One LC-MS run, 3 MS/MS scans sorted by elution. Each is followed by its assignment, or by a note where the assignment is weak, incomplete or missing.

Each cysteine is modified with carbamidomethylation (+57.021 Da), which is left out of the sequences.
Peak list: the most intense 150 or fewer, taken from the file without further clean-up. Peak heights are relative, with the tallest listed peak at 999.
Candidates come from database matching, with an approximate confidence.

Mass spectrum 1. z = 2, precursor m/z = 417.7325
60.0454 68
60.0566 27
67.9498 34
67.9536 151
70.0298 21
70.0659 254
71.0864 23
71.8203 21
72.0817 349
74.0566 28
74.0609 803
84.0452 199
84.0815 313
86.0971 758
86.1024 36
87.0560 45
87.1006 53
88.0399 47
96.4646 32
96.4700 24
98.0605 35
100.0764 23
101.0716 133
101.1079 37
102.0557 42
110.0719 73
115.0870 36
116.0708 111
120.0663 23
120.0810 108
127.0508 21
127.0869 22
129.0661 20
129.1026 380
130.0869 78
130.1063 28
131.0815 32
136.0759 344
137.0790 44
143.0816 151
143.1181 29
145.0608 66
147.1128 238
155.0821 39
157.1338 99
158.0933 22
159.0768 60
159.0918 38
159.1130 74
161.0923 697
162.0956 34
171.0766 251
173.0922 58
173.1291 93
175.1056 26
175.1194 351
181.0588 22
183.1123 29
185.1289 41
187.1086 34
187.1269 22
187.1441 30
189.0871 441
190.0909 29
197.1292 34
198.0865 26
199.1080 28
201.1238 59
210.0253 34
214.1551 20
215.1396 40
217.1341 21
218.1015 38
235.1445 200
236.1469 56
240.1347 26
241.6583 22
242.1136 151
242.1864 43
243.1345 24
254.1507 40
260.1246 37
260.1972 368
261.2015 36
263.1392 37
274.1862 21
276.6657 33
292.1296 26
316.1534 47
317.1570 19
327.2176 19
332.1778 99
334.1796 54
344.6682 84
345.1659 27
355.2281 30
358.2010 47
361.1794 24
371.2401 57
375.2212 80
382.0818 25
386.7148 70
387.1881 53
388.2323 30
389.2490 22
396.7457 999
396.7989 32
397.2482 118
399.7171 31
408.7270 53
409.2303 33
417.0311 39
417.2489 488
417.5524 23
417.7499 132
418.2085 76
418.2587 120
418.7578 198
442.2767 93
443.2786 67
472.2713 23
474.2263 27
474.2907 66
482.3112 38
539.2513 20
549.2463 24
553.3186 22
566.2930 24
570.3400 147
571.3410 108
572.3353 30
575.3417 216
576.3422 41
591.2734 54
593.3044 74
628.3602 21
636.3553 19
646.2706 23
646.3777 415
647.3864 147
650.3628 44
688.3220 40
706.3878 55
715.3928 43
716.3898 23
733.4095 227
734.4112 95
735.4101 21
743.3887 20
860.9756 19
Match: STATVEVK, 0.70
Ions assigned:
147.1128	y1 +K
375.2212	y3 +EV
474.2907	y4 +V
575.3417	y5 +T
646.3777	y6 +A
189.0871	b2 +ST
260.1246	b3 +A
129.1026	y1-H2O
130.0869	y1-NH3
358.2010	y3-NH3
171.0766	b2-H2O
242.1136	b3-H2O
60.0454	a1
161.0923	a2
408.7270	precursor-H2O²⁺
72.0817	V immonium
74.0609	T immonium
84.0452	E-H2O immonium
84.0815	K-NH3 immonium
101.1079	K immonium
102.0557	E immonium
130.1063	y1-H2O iso1
162.0956	a2 iso1
190.0909	b2 iso1
409.2303	precursor-H2O²⁺ iso1
576.3422	y5 iso1
647.3864	y6 iso1

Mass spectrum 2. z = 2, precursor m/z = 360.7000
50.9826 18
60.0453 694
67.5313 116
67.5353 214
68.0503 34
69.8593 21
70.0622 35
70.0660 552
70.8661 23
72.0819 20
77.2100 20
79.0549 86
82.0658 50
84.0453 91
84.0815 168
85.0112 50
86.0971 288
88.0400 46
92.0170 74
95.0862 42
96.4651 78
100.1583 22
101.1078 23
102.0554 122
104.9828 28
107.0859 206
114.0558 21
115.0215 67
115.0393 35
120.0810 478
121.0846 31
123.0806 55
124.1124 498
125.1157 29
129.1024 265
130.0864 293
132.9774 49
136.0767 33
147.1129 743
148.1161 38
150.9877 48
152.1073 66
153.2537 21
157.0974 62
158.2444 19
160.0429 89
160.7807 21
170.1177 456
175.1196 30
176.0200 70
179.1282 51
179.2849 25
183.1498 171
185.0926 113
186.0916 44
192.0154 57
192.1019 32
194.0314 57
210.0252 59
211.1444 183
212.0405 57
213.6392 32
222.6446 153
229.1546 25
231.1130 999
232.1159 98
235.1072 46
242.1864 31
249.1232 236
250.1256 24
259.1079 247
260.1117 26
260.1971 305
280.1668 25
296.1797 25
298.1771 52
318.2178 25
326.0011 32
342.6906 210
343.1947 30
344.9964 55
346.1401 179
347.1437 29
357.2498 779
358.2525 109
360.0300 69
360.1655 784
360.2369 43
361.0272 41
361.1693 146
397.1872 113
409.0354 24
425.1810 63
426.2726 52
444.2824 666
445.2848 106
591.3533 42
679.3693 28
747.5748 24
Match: no peptide assigned

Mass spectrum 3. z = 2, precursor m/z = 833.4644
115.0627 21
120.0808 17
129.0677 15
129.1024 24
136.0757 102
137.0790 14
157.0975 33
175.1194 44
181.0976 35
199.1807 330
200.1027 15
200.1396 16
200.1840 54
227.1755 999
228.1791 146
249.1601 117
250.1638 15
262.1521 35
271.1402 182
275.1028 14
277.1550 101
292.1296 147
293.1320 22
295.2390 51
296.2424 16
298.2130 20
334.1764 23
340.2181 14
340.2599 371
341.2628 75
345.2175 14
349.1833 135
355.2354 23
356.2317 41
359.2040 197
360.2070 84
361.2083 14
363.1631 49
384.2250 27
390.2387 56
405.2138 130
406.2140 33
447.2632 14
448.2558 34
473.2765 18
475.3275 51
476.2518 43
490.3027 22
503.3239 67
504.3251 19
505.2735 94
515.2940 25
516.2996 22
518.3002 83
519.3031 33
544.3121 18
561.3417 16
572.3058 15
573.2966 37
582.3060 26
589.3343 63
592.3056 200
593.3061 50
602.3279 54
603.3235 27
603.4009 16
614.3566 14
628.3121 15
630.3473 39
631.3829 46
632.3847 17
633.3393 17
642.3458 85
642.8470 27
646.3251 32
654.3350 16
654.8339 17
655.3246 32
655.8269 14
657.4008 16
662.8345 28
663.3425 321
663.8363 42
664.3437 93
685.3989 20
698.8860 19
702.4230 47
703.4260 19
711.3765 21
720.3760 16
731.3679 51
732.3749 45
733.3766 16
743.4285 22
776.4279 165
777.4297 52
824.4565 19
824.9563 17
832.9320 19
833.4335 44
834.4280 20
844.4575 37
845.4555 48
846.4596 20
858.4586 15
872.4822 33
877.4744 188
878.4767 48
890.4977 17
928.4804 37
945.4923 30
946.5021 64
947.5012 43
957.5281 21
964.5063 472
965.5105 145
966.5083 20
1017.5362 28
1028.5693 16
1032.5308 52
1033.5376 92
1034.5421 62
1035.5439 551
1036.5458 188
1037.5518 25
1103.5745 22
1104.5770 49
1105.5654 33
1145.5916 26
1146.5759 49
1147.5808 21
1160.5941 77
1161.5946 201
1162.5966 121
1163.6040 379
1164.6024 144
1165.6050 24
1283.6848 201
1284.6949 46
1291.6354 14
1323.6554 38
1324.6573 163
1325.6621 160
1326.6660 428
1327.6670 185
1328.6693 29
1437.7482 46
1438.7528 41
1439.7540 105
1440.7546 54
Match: unassigned

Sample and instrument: Organisms in this study: Caenorhabditis briggsae and Pristionchus pacificus. Sample conditions: material: whole animals (gravid adults); genotype: wild type; treatment: IgG control (rabbit IgG); time: adult; extract: immunoprecipitation. enzyme=trypsin. Measured on Q Exactive Plus (HCD).